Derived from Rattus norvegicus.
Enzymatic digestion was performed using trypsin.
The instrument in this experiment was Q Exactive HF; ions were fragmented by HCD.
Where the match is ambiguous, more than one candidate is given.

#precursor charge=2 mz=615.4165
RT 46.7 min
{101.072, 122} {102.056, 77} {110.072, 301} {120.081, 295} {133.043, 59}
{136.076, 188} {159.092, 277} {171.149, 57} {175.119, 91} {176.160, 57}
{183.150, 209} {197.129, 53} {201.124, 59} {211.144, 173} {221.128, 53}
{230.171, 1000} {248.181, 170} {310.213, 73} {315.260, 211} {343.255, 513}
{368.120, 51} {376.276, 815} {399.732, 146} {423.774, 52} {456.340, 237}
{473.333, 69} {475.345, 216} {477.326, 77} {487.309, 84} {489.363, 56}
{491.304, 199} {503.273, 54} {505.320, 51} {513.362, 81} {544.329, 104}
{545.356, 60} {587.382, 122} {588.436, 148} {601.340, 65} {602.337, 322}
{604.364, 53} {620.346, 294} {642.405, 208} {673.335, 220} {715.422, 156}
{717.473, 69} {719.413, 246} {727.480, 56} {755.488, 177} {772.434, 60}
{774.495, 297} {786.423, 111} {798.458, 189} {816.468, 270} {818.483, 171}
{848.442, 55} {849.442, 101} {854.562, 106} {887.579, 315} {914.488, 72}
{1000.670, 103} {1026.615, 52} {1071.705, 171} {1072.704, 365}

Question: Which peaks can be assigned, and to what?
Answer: 230.171 is tag ion; 376.276 is y1; 343.255 is b1; 887.579 is y6; 774.495 is y5; 456.340 is b2; 475.345 is y2; 315.260 is a1; 642.405 is b4; 755.488 is b5; 588.436 is y3; 854.562 is b6; 513.362 is b3; 102.056 is imm E; 717.473 is y4

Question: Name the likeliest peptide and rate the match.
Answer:
#1 (+229.16)-LLGEIVK(+229.16) (90%)
#2 (+229.16)-ILGELVK(+229.16) (5%)